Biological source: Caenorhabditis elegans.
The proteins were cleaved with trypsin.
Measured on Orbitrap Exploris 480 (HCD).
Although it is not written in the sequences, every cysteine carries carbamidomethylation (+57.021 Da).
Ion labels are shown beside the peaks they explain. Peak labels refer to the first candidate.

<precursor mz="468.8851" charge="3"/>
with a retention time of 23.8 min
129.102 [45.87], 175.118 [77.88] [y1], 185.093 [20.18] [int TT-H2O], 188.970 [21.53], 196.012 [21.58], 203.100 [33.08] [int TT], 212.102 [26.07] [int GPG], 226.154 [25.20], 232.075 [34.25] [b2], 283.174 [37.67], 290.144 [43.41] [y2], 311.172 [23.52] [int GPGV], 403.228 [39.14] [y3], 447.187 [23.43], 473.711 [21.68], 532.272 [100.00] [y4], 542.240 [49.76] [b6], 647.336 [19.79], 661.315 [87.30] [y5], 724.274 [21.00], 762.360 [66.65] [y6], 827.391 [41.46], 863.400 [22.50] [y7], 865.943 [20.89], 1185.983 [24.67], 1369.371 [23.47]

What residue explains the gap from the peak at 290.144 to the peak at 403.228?
The separation is 113.084, consistent with leucine or isoleucine (L/I) at residue mass 113.084.

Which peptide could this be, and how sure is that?
1. ACGPGVTTEEIDR: secure, 99%

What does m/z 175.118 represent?
The identity of the m/z 175.118 peak is y1: the last residue (R), charge 1+.